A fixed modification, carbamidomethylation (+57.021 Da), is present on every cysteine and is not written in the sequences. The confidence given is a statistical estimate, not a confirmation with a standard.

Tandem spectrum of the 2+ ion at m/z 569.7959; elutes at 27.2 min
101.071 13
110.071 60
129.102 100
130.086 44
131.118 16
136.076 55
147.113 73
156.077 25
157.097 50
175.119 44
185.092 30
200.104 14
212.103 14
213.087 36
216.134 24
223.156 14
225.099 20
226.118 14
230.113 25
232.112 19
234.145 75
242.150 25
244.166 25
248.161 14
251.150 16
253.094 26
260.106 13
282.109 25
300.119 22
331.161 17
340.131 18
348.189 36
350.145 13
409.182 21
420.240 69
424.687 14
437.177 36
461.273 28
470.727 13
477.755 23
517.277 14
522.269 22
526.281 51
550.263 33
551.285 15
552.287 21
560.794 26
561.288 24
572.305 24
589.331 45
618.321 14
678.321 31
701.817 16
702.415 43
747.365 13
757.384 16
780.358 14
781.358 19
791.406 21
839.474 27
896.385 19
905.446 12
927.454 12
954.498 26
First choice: SPDHIQLNSK, high, 99%
Calculated monoisotopic mass: 1137.5778 Da; Explained intensity: 73%; Cleavages seen: 9 of 9; From protein: Ras-related protein Rab-43 (RAB43, Q86YS6); Position in protein: 193-202; Protein's organism: Homo sapiens; Measured neutral mass: 1137.577 Da; Residues the ladder does not order: none
Labelled peaks:
129.102	y1-H2O
234.145	y2
147.113	y1
420.240	y7^2
110.071	imm(H)
526.281	y9^2
157.097	a2
589.331	y5
130.086	y1-NH3
702.415	y6
348.189	y3
213.087	PD internal
437.177	b4
550.263	b5
678.321	b6
185.092	b2
461.273	y4
839.474	y7
560.794	precursor-H2O^2
954.498	y8
253.094	DH internal
242.150	IQ internal
282.109	b3-H2O
561.288	precursor-NH3^2
216.134	y2-H2O
572.305	y5-NH3
477.755	y8^2
522.269	a5
300.119	b3
409.182	a4
791.406	b7
225.099	DH-CO internal
331.161	y3-NH3
251.150	HI internal
223.156	HI-CO internal
517.277	y9-H2O^2
350.145	PDH internal
101.071	imm(Q)
905.446	b8

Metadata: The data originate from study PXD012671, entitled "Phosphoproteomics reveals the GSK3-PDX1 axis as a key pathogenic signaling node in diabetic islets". Species in the dataset: Homo sapiens and Mus musculus. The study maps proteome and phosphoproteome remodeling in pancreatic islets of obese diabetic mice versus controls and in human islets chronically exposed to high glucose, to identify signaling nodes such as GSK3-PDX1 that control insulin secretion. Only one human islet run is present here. enzyme=trypsin. How were the spectra acquired? On Q Exactive, using HCD.